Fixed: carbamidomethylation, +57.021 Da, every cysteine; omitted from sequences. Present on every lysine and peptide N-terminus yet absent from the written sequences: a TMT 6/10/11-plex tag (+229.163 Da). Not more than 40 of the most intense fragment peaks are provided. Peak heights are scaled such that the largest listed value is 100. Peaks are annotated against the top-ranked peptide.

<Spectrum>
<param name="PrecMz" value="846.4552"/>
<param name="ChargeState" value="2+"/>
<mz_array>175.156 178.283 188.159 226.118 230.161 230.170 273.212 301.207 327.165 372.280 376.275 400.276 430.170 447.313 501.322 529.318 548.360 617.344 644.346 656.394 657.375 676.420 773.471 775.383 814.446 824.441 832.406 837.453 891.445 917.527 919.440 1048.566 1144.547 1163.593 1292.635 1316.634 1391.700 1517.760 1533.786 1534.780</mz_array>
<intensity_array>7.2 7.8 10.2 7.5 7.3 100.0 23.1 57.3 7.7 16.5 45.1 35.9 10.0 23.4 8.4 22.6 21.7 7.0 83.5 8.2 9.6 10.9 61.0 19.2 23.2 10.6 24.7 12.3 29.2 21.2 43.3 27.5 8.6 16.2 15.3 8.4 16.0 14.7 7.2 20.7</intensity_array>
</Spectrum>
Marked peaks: 376.275 y1 | 447.313 y2 | 548.360 y3 | 676.420 y4 | 773.471 y5 | 917.527 y7 | 1048.566 y8 | 1163.593 y9 | 1292.635 y10 | 1391.700 y11 | 301.207 b1 | 400.276 b2 | 529.318 b3 | 644.346 b4 | 775.383 b5 | 832.406 b6 | 919.440 b7 | 1144.547 b9 | 1316.634 b11 | 273.212 a1 | 372.280 a2 | 501.322 a3 | 891.445 a7 | 837.453 prec-H2O^2+ | 226.118 internal PQ | 327.165 internal PQT | 230.170 whole tag
Rank 1: AVEDMGSPQTAK
Conf.: near certain, 99%
Other contenders: none close
Explained intensity: 84%
Cleavages seen: 11 of 11
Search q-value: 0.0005
Protein's organism: Mus musculus

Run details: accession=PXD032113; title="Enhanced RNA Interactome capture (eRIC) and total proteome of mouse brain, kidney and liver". Origin (species): Mus musculus. Ex vivo enhanced RNA interactome capture (eRIC) was used to define the RNA-bound proteomes of mouse brain, kidney and liver, comparing UV-crosslinked organ cryosections with non-crosslinked controls and with the total proteome input. Experimental condition: strain: C57BL/6J; genotype: wild type. Enzyme: trypsin. Acquired on Orbitrap Fusion Lumos.